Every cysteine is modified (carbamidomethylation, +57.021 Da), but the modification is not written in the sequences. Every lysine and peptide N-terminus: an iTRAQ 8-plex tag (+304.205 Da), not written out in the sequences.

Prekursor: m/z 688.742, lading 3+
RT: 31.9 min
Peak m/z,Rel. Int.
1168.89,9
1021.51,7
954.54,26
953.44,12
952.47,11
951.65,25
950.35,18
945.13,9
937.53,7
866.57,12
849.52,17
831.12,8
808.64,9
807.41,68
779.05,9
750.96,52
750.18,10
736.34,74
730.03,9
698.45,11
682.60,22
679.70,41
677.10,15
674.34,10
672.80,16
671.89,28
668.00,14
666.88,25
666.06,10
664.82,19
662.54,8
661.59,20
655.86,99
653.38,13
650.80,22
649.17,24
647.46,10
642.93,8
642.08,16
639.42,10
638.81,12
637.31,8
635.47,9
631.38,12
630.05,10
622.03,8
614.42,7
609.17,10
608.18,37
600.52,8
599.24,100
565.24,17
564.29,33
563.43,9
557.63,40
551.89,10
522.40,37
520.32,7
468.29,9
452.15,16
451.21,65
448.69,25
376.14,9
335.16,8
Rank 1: NLHVQFATLGDLK 0.99
Mods: only the fixed ones; Formula: C80[13C]14H154N24[15N]2O25; Intensity explained: 56%; Backbone bonds with an ion: 8 of 12; Protein: Coatomer subunit beta (SEC26, P41810); Location: 772-784; Taxon: Saccharomyces cerevisiae; Measured neutral mass: 2063.204 Da
Fragment matches: b3(2+) at 335.16, b5(2+) at 448.69, y1 at 451.21, y1 isotope at 452.15, b6(2+) at 522.40, b7(2+) at 557.63, y2 at 564.29, b8-18(2+) at 599.24, b8(2+) at 608.18, b9-18(2+) at 655.86, b9(2+) at 664.82, precursor-18(3+) at 682.60, y10(2+) at 698.45, y4 at 736.34, b11(2+) at 750.96, b12(2+) at 807.41, y5 at 849.52, y6 at 950.35, y7 at 1021.51

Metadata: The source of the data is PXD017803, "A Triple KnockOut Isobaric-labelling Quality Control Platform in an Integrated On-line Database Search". Species of origin: Saccharomyces cerevisiae. Yeast digests labelled with TMTpro following the SL-TMT protocol; analysed on Orbitrap Fusion/Fusion Lumos by real-time search SPS-MS3 or high-resolution MS2. Peptides were produced with trypsin as the protease. The data were collected using CID fragmentation. Low-resolution MS/MS; allow 0.5 m/z on fragment masses.